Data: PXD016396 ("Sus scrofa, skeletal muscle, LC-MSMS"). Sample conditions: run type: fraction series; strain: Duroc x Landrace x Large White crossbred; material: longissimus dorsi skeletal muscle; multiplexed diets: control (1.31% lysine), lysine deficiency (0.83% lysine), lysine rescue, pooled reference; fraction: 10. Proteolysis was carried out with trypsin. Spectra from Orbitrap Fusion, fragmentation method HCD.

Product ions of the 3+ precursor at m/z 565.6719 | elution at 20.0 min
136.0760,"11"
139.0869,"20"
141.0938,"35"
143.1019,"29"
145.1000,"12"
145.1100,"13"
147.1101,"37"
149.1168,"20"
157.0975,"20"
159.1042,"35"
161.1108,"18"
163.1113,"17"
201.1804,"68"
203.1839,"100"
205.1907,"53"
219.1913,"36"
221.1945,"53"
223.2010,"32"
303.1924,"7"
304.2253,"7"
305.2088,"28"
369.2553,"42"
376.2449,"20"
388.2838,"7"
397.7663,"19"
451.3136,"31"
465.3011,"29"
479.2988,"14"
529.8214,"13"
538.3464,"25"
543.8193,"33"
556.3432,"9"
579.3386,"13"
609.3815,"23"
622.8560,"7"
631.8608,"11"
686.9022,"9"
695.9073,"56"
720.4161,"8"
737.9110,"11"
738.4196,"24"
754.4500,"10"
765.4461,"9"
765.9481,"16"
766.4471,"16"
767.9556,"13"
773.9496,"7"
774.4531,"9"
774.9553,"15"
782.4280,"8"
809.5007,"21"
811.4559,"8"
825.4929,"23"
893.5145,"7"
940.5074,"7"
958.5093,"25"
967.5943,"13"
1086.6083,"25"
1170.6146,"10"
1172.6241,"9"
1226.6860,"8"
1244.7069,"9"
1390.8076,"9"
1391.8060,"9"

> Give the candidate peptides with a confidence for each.
[iTRAQ8plex]-K[iTRAQ8plex]GYEASK[iTRAQ8plex]
Est. probability: 99%

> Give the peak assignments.
imm Y	136.0760
intact tag	305.2088
b1^2	369.2553
b2^2	397.7663
y1	451.3136
b3^2	479.2988
y2	538.3464
b4^2	543.8193
b5^2	579.3386
y3	609.3815
b6^2	622.8560
y4-18	720.4161
y4	738.4196
y6-18	940.5074
y6	958.5093
b6-18	1226.6860
b6	1244.7069